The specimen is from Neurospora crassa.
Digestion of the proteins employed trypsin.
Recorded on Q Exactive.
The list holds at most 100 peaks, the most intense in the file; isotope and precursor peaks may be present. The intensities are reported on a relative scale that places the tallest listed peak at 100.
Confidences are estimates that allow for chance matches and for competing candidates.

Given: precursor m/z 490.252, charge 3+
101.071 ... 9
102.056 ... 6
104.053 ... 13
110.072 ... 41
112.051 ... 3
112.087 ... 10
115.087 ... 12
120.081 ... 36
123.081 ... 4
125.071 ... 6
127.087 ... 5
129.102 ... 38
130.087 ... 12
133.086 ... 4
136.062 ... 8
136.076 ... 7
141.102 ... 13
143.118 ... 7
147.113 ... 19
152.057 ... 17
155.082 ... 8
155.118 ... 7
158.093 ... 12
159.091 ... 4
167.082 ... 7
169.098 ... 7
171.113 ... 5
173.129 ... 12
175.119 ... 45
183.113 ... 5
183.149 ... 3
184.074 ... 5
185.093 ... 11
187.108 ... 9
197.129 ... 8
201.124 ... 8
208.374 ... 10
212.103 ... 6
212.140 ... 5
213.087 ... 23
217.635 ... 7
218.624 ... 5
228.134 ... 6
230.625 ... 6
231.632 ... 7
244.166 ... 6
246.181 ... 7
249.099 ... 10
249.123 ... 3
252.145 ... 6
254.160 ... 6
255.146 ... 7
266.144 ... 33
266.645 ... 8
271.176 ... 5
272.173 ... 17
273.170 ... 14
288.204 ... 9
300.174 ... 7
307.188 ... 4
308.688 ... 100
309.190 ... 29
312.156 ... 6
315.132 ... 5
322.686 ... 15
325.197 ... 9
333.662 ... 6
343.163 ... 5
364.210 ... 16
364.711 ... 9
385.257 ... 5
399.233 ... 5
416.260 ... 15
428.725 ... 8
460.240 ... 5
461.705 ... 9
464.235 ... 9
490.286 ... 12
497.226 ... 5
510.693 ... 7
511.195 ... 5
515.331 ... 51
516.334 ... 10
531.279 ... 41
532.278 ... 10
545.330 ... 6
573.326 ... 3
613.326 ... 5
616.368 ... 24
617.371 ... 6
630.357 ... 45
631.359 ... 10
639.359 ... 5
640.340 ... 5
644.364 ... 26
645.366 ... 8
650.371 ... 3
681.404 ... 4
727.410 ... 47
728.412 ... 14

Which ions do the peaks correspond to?
175.119: y1 +R
288.204: y2 +L
416.260: y3 +Q
515.331: y4 +V
630.357: y5 +D
727.410: y6 +P
364.210: y6(2+)
169.098: b2 +AP
325.197: b3 +R
231.632: b4(2+) +H
315.132: b5(2+) +S[Phospho]
158.093: y1-NH3
271.176: y2-NH3
399.233: y3-NH3
613.326: y5-NH3
650.371: y11-H3PO4(2+)
307.188: b3-H2O
531.279: b5-H3PO4
266.144: b5-H3PO4(2+)
644.364: b6-H3PO4
322.686: b6-H3PO4(2+)
428.725: b8-H3PO4(2+)
141.102: a2
185.093: internal PD-CO
213.087: internal PD
228.134: internal VQ
254.160: internal PR
312.156: internal PDV
343.163: internal DVQ
101.071: Imm-Q
110.072: Imm-H
112.087: Imm-R-NH3
266.645: b5-H3PO4(2+) isotope
364.711: y6(2+) isotope
516.334: y4 isotope
532.278: b5-H3PO4 isotope
631.359: y5 isotope
645.366: b6-H3PO4 isotope
728.412: y6 isotope

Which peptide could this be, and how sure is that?
APRHS[Phospho]LPDVQLR (very strong)

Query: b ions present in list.
b2, b3, b4 and b5.